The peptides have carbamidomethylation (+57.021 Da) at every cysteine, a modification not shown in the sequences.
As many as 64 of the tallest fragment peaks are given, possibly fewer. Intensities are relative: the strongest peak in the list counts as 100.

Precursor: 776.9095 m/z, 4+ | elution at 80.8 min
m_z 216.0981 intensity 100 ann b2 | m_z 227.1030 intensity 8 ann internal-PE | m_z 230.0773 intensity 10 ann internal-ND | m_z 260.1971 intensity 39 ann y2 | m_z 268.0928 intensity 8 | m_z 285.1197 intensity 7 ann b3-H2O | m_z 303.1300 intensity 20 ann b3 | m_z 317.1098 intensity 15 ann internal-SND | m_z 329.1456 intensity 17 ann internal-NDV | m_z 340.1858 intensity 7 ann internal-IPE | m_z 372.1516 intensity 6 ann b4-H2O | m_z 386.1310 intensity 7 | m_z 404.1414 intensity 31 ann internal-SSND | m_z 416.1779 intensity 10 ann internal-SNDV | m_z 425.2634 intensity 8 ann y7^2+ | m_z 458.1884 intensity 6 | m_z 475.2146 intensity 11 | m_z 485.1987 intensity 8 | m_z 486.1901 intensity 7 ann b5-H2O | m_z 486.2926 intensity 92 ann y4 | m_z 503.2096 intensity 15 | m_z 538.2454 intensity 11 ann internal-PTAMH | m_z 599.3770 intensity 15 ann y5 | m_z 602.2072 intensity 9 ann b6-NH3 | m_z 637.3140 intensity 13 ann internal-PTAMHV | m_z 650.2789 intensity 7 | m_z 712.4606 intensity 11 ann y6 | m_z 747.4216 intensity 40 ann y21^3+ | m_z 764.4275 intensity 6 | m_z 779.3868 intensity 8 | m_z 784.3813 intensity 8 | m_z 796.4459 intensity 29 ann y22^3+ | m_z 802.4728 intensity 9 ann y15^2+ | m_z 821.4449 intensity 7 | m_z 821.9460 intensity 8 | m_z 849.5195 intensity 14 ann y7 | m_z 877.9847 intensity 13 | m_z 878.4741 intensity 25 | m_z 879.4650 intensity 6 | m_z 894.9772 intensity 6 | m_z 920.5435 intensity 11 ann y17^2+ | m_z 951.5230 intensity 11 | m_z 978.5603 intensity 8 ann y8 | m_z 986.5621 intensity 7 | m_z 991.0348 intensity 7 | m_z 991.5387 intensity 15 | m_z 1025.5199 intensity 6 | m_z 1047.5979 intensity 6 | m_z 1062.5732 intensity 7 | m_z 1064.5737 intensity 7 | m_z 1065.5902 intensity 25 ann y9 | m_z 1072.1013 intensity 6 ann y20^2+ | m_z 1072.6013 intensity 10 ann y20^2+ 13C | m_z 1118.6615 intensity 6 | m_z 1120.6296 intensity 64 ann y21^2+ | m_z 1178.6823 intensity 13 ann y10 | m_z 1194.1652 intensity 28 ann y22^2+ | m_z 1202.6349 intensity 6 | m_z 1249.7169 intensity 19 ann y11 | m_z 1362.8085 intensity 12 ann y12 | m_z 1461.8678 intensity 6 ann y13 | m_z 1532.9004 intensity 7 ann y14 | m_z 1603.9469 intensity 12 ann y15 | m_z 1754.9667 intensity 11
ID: SQSSNDVFPTAMHVAAVIALSEHLIPELK
Match probability: 99%
Precursor error: +2.5 ppm; Explained intensity: 76%; Protein's organism: Photorhabdus laumondii; Measured neutral mass: 3103.609 Da

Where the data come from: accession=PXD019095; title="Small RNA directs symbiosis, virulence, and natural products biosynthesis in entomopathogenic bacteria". Sample species: Photorhabdus laumondii. Digestion enzyme: trypsin. Tandem mass spectra were obtained on Q Exactive.